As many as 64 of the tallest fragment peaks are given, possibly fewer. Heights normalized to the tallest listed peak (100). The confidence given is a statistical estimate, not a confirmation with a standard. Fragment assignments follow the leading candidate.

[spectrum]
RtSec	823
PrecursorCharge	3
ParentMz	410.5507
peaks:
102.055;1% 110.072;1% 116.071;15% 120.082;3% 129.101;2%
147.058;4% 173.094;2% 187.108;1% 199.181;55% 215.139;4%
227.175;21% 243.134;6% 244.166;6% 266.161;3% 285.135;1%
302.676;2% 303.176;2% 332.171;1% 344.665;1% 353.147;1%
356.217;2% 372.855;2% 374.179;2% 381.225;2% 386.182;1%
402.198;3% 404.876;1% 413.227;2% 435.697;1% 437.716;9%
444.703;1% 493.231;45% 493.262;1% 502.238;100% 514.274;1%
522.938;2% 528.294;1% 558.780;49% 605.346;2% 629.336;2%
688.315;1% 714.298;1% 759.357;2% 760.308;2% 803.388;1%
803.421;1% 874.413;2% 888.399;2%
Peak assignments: 116.071: y1 +P, 244.166: y2 +K, 381.225: y3 +H, 528.294: y4 +F, 629.336: y5 +T, 803.388: y6 +C[+71.0371], 402.198: y6(2+), 437.716: y7(2+) +A, 502.238: y8(2+) +E, 558.780: y9(2+) +L, 372.855: y9(3+), 227.175: b2 +LL, 356.217: b3 +E, 493.231: y8-H2O(2+), 199.181: a2, 404.876: precursor-NH3(3+), 215.139: internal-LE-CO, 243.134: internal-LE, 266.161: internal-HK, 285.135: internal-FH, 386.182: internal-TFH, 413.227: internal-FHK, 102.055: imm. E, 110.072: imm. H, 120.082: imm. F
Leading candidate: LLEAC[+71.0371]TFHKP
Match probability: 90%
Could also be: n/a
Formula: C56H88N14O15S
Calculated mass: 1228.6274 Da
Share of listed intensity explained: 90%
Species: Bos taurus
Residues whose order the peaks leave open: none

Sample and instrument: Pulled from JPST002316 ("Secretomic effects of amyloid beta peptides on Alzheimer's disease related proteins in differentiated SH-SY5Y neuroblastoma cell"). The sample analysed here came from Homo sapiens. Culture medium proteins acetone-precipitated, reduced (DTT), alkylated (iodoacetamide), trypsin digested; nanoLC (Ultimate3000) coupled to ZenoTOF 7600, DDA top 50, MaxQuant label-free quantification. Conditions of this sample: strain: SH-SY5Y; material: culture medium (secretome); treatment: none; medium: DMEM with 10% FBS; method: nanoLC ZenoTOF 7600 DDA. Protease used: trypsin. The data were collected using HCD fragmentation.